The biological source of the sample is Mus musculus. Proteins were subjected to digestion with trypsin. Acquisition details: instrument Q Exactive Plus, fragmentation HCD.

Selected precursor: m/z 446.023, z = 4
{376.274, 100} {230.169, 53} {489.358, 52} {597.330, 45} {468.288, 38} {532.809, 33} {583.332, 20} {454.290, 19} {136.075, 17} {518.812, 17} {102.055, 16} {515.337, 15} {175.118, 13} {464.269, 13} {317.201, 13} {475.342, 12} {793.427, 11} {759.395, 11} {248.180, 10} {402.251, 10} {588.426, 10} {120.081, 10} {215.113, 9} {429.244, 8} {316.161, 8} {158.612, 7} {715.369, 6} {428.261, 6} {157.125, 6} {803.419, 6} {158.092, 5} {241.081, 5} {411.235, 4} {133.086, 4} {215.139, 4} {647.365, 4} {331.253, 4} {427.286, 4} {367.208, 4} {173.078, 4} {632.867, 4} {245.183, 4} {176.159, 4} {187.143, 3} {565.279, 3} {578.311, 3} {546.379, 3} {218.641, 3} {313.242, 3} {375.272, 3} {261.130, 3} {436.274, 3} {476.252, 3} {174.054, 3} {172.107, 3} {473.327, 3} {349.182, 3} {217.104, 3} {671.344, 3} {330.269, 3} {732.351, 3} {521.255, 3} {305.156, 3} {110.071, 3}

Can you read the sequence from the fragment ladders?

The precursor, m/z 446.023 with charge state 4+, has neutral mass 1780.063 Da.

y-ion ladder, read starting at the C-terminus, from H2O plus a proton (19.018):
y1 376.274: +357.256 = K(+229.16)
y2 489.358: +113.084 = L/I
y3 588.426: +99.068 = V
What remains between the final y ion and the whole peptide (MH+)? 1192.64 = an open gap

b series, N-terminal end first, starting from the mass of a proton (1.007):
b1 317.201: +316.194 = S with the terminal +229.16
b2 464.269: +147.068 = F
b3 578.311: +114.042 = N

The complement of y 588.426 lies 615.34 from b 578.311: an open gap

Together the steps give (tmt)-SFN[gap 615.34]VLK(tmt), with each open stretch written as its mass. Any L could be I.

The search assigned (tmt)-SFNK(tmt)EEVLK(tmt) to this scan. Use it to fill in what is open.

615.34 Da is K(tmt)EE, whose residues add up to 615.343.
Whole peptide: calculated 1780.070 Da, measured 1780.063.

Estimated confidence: high
Annotation:
ion	m/z
y(1)+	376.274
y(2)+	489.358
y(2)++	245.183
y(3)+	588.426
b(1)+	317.201
b(2)+	464.269
b(3)+	578.311
b(4)++	468.288
b(5)++	532.809
b(6)++	597.330
a(2)+	436.274
immonium E	102.055
immonium F	120.081
cleaved tag	230.169